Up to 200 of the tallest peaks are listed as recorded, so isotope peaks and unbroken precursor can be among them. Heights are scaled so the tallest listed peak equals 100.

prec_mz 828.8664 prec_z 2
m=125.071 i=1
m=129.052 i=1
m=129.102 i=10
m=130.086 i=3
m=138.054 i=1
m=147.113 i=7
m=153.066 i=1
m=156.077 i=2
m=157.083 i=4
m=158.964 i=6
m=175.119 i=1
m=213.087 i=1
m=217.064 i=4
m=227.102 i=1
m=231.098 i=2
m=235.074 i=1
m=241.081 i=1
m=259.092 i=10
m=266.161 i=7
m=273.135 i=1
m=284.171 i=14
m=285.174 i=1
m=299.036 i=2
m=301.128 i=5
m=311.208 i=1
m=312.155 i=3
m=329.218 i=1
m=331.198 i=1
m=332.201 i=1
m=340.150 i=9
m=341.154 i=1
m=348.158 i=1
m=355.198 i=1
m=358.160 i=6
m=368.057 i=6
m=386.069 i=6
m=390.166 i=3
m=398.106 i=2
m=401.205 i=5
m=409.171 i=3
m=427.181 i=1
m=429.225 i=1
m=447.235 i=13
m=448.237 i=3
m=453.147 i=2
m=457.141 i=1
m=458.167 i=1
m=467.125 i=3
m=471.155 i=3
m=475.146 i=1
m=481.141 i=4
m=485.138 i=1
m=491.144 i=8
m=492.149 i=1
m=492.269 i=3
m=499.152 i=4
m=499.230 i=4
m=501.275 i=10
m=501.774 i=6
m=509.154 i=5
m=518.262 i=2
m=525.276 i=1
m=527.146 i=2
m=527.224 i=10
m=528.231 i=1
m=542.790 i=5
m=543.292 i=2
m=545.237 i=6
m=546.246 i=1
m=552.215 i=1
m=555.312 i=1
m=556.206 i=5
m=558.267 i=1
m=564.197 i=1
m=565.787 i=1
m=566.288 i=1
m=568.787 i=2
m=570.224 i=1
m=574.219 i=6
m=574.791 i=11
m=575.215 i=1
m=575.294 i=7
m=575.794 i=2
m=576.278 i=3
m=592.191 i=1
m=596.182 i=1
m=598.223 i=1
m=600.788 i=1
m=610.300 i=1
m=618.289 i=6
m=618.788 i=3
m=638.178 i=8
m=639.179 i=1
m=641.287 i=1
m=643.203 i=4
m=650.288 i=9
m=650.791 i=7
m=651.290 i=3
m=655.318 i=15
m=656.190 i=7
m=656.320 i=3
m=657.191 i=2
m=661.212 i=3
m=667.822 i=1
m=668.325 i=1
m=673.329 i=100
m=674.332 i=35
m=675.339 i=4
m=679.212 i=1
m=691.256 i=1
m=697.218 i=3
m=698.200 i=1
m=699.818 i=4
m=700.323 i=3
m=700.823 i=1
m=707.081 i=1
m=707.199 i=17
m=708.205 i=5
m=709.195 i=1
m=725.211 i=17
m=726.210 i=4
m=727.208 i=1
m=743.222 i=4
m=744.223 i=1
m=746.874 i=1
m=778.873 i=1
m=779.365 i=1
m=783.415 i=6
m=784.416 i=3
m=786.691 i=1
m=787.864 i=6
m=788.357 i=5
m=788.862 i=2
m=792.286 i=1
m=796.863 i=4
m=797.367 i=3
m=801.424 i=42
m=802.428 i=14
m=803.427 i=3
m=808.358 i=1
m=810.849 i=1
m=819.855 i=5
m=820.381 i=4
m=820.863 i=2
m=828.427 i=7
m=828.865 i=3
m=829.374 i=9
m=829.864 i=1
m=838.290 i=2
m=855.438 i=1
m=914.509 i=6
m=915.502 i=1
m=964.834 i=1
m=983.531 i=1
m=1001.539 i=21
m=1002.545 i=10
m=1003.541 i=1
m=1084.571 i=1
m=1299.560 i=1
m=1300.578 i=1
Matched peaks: 147.113 y1, 284.171 y2, 447.235 y3, 576.278 y4, 673.329 y5, 801.424 y6, 914.509 y7, 1001.539 y8, 501.275 y8++, 574.791 y9++, 1299.560 y10, 650.288 y10++, 699.818 y11++, 259.092 b2, 358.160 b3, 509.154 b4, 656.190 b5, 743.222 b6, 129.102 y1-H2O, 130.086 y1-NH3, 266.161 y2-H2O, 429.225 y3-H2O, 558.267 y4-H2O, 655.318 y5-H2O, 783.415 y6-H2O, 983.531 y8-H2O, 492.269 y8-H2O++, 1084.571 y9-CH4SO, 542.790 y9-CH4SO++, 565.787 y9-H2O++, 618.289 y10-CH4SO++, 641.287 y10-H2O++, 667.822 y11-CH4SO++, 241.081 b2-H2O, 340.150 b3-H2O, 491.144 b4-H2O, 592.191 b5-CH4SO, 638.178 b5-H2O, 725.211 b6-H2O, 838.290 b7-H2O, 231.098 a2, 796.863 parent-CH4SO++, 819.855 parent-H2O++, 828.865 parent++, 217.064 internal-M[Oxidation]S-H2O, 227.102 internal-PE, 235.074 internal-M[Oxidation]S, 273.135 internal-YH-CO, 299.036 internal-C[Trioxidation]M[Oxidation], 301.128 internal-YH, 311.208 internal-SLK-H2O, 329.218 internal-SLK, 348.158 internal-M[Oxidation]SL, 355.198 internal-KPE, 368.057 internal-C[Trioxidation]M[Oxidation]S-H2O, 386.069 internal-C[Trioxidation]M[Oxidation]S, 390.166 internal-PEY, 398.106 internal-VC[Trioxidation]M[Oxidation], 485.138 internal-VC[Trioxidation]M[Oxidation]S, 499.152 internal-C[Trioxidation]M[Oxidation]SL, 518.262 internal-KPEY, 527.146 internal-EVC[Trioxidation]M[Oxidation], 527.224 internal-PEYH, 285.174 y2 13C, 341.154 b3-H2O 13C, 448.237 y3 13C, 492.149 b4-H2O 13C, 501.774 y8++ 13C, 528.231 internal-PEYH 13C, 543.292 y9-CH4SO++ 13C, 566.288 y9-H2O++ 13C, 575.294 y9++ 13C, 575.794 y9++ 13C2, 618.788 y10-CH4SO++ 13C, 639.179 b5-H2O 13C, 650.791 y10++ 13C, 651.290 y10++ 13C2, 656.320 y5-H2O 13C, 657.191 b5 13C, 668.325 y11-CH4SO++ 13C, 674.332 y5 13C, 675.339 y5 13C2, 700.323 y11++ 13C, 700.823 y11++ 13C2, 726.210 b6-H2O 13C, 727.208 b6-H2O 13C2, 744.223 b6 13C, 784.416 y6-H2O 13C, 797.367 parent-CH4SO++ 13C, 802.428 y6 13C, 803.427 y6 13C2, 1002.545 y8 13C, 1003.541 y8 13C2
Peptide matches:
1. EEVC[Trioxidation]M[Oxidation]SLKPEYHK, strong, 90%
Modifications: trioxidation on C4 and oxidation on M5
Chemical formula: C69H109N17O26S2
Precursor error: +0.7 ppm
Share of listed intensity explained: 78%
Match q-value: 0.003
Organism: Homo sapiens
Neutral mass: 1655.718 Da
Order taken from the database: none

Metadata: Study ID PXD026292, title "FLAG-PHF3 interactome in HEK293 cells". The sample analysed here came from Homo sapiens. Conditions of this sample: strain: HEK293T; material: cells (anti-FLAG immunoprecipitate); time: 48 h after transfection. Digestion of the proteins employed trypsin. Fragment spectra were generated by HCD and measured on Q Exactive.